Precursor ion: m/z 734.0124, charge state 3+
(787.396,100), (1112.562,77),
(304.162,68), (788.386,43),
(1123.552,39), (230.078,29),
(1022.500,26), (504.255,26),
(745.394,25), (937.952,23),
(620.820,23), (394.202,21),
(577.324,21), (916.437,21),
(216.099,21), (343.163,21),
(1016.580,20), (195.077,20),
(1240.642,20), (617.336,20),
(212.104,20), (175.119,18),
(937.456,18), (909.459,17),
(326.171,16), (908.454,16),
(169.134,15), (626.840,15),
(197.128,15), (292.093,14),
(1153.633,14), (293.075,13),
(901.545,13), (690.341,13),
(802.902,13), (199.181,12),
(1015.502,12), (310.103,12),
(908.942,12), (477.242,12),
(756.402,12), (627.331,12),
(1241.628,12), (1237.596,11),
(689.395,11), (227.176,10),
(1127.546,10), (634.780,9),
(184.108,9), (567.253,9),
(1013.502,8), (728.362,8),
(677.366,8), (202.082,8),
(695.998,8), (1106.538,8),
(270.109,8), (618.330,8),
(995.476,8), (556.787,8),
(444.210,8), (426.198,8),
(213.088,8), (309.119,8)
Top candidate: NPDGPDGSGYKPVEPGTIDER
Match confidence: 0.99
Close rivals: nothing close
Mods: none; Precursor error: +3.3 ppm; Cleavages seen: 13 of 20; Neutral mass: 2199.015 Da; Order not shown by the fragments: P5-D6, G7-Y10, G16-D19
Fragment matches:
169.134: int(PV-CO)
175.119: y1
184.108: a2
195.077: b2-NH3
197.128: int(PV)
202.082: int(GSG)
212.104: b2
213.088: int(PD)
270.109: int(PDG)
304.162: y2
309.119: b3-H2O
310.103: b3-NH3
326.171: int(PVE)
394.202: y7 2+
556.787: y10 2+
690.341: y6
695.998: y20 3+
787.396: y7
802.902: y15 2+
908.942: y17 2+
916.437: y8
937.456: y18 2+
937.952: y18 2+ iso1
1015.502: y9
1112.562: y10
1240.642: y11
Likely interfering peptide: SQVHDIVLVGGSTR [z=2] - b2 216.099, y5 477.242, b5 567.253, y7 689.395, y9 901.545, y10 1016.580, y11 1153.633

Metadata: The proteins had been digested by trypsin. Peptides were fragmented with HCD.